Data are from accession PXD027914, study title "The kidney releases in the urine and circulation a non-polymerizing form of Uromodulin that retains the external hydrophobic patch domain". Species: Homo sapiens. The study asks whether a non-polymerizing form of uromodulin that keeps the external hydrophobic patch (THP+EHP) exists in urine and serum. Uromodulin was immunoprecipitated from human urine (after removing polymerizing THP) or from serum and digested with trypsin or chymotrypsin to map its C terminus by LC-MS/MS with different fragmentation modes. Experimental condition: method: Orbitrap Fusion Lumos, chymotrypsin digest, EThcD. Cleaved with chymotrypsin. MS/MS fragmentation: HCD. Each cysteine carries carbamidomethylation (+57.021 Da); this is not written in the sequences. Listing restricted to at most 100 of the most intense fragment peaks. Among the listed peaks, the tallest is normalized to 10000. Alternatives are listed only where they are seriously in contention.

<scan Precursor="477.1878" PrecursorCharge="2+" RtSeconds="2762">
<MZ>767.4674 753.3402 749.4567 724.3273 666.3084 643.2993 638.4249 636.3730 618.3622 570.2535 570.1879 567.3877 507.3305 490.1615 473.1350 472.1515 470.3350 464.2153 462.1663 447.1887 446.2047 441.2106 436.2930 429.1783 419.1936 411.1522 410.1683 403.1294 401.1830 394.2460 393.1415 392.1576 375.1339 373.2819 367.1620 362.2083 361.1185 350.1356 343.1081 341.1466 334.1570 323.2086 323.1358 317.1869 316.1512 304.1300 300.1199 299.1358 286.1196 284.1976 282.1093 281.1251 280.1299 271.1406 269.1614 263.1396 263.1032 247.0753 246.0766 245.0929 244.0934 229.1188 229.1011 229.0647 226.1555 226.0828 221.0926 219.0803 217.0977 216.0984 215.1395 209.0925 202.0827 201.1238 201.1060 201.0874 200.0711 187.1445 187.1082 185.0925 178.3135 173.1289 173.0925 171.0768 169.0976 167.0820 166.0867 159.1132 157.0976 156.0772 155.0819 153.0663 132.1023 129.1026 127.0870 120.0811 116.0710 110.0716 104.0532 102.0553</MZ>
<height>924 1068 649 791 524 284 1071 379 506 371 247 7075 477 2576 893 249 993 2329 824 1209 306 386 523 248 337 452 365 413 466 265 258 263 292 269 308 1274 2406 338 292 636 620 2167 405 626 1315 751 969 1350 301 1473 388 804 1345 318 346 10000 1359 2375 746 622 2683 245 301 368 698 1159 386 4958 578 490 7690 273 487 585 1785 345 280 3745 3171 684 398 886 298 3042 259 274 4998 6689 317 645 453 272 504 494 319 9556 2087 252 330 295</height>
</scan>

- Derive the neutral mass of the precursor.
  Evaluating 2 × (m/z − 1.00728) gives 952.361 Da.

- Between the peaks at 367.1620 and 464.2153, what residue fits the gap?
  A residue mass of 97.0528, that of proline (P), matches the observed gap of 97.0533.

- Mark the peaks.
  {"y1 +F": 166.0867, "y2 +N": 280.1299, "y3 +S": 367.1620, "y4 +P": 464.2153, "b2 +DM": 247.0753, "b3 +N": 361.1185, "b4 +E": 490.1615, "y2-NH3": 263.1032, "y3-NH3": 350.1356, "y4-H2O": 446.2047, "y4-NH3": 447.1887, "b2-H2O": 229.0647, "b3-H2O": 343.1081, "b4-H2O": 472.1515, "b4-NH3": 473.1350, "b5-NH3": 570.1879, "a2": 219.0803, "a4": 462.1663, "internal-PSN-H2O": 281.1251, "internal-PSN": 299.1358, "internal-NEP-H2O": 323.1358, "internal-NEP": 341.1466, "internal-MNE": 375.1339, "imm E": 102.0553, "imm M": 104.0532, "imm F": 120.0811}

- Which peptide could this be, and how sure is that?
  1. DMNEPSNF, probability 99%

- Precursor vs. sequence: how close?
  The calculated m/z equals 477.1871; accordingly, the error equals +1.5 ppm.

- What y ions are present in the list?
  y1, y2, y3 and y4.

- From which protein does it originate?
  Lysosomal alpha-glucosidase (GAA, P10253), residues 518 to 525 (not unique: other genes encoding it, 1).

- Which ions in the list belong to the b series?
  b2, b3 and b4.